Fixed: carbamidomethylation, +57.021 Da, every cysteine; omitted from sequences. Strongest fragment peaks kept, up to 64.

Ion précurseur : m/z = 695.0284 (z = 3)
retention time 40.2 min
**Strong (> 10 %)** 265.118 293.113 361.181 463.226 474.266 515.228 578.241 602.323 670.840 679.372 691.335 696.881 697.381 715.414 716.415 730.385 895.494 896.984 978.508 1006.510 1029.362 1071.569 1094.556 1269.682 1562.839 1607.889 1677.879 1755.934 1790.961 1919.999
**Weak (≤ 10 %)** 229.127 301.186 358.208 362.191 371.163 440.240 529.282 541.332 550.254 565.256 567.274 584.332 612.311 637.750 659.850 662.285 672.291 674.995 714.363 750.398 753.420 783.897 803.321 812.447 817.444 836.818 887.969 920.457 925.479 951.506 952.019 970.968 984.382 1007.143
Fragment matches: 361.18 = y3, 474.27 = y4, 602.32 = y5, 715.41 = y6, 358.21 = y6^2, 1094.56 = y9, 696.88 = y12^2, 753.42 = y13^2, 1562.84 = y14, 1677.88 = y15, 1790.96 = y16, 1920.00 = y17, 293.11 = b2, 578.24 = b5, 691.34 = b6, 229.13 = y2-17, 659.85 = y11-17^2, 951.51 = y17-18^2, 265.12 = a2, 550.25 = a5, 697.38 = y12^2 M+1
Candidate peptides:
1. YELDGLGLKDTYLQIN(deam)AR (fairly confident)
Chemical formula: C93H147N23O31
Mass error: +0.0 ppm
Explained intensity: 54%
Bond coverage: 11 of 17
Protein match: TonB-dependent receptor (CCNA_00210, A0A0H3C4Q2)
Position in protein: 749-766
Organism: Caulobacter vibrioides

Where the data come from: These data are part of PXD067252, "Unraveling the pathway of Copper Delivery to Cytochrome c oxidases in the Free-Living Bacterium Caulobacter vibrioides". The sample originates from Caulobacter vibrioides NA1000. The proteins had been digested by trypsin. Which instrument? timsTOF Pro.